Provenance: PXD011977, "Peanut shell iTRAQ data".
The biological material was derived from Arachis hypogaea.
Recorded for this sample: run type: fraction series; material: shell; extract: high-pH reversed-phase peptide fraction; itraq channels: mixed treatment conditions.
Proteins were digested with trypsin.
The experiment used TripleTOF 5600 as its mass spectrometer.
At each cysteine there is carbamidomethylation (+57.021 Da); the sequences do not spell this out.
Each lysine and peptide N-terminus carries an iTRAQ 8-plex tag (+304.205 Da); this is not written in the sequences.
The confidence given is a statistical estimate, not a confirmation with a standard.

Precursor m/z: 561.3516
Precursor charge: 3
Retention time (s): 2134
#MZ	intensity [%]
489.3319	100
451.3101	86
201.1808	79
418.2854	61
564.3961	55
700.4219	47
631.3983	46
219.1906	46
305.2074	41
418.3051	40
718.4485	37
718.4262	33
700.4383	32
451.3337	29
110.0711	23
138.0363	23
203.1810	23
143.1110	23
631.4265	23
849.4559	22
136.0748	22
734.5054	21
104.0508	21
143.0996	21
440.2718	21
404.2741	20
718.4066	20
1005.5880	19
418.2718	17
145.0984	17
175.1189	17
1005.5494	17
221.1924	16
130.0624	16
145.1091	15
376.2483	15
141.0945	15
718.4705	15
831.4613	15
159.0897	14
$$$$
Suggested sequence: LAAASMVGILK [confident, 98%]
Modifications: only the fixed ones; Elemental formula: C62[13C]14H136N18[15N]2O19S; Theoretical neutral mass: 1681.0422 Da; Backbone bonds with an ion: 7 of 10; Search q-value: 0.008; Protein: Phosphotransferase (Ahy_B05g074721, A0A444YZK1); Location: 407-417; Organism: Arachis hypogaea
Peaks accounted for: imm M 104.0508, y1 451.3101, b2 489.3319, y2 564.3961, b4 631.3983, b5-H2O 700.4219, b5 718.4485, y4 734.5054, b6-H2O 831.4613, b8 1005.5880